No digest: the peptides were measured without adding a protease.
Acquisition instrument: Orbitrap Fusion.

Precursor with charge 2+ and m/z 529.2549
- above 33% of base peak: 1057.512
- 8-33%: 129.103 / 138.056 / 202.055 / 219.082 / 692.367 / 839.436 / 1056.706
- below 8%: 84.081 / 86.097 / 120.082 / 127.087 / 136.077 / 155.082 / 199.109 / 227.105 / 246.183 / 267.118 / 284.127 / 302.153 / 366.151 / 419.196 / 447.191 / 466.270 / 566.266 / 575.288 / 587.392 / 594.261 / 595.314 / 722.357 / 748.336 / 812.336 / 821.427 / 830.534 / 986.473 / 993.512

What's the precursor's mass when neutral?
1056.495 Da. Working: subtract the proton mass 1.00728 from the m/z, then multiply by 2.

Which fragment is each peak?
{"parent": 1057.512, "y7": 839.436, "y6": 692.367, "b2": 219.082, "b7": 812.336, "y2": 246.183, "imm K-NH3": 84.081, "b3": 366.151, "internal PEG": 284.127, "y4": 466.270, "internal PEGYK": 575.288, "b2-CH4SO": 155.082, "internal PEGY": 447.191, "imm F": 120.082, "y8": 986.473, "imm Y": 136.077, "y5": 595.314, "b7-CH4SO": 748.336, "b3-CH4SO": 302.153, "y7-H2O": 821.427}

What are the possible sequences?
AM(+15.99)FPEGYKV
P(correct): 0.99
Other contenders: none found

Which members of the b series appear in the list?
b2, b3 and b7.

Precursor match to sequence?
The calculated m/z comes out at 529.2548, for an error of +0.2 ppm.